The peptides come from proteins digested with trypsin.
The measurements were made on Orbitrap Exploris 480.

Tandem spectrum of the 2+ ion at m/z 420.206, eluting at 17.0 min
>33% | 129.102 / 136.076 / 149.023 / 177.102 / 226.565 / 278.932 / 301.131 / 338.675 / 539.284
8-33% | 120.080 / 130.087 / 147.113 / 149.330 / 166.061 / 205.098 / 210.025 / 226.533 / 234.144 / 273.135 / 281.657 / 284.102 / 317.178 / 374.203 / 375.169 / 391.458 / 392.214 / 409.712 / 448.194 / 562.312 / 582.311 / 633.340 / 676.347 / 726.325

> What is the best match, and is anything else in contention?
1. YHFGTSK 98%

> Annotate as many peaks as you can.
{"301.131": "b(2)", "539.284": "y(5)", "338.675": "y(6)^2", "129.102": "y(1)-H2O", "136.076": "Y immonium", "177.102": "int(FG-CO)", "147.113": "y(1)", "120.080": "F immonium", "273.135": "a(2)", "205.098": "int(FG)", "234.144": "y(2)", "130.087": "y(1)-NH3", "392.214": "y(4)", "374.203": "y(4)-H2O", "448.194": "b(3)", "676.347": "y(6)"}

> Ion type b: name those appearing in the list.
b2 and b3.

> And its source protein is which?
Adenosyl-chloride synthase (JM64_04980, A0A172T309, Fervidobacterium pennivorans), residues 113 to 119; the same sequence is also encoded elsewhere (other genes: 2).

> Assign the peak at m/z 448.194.
m/z 448.194 is assigned as b(3), that is, the first 3 residues (YHF), charge 1+.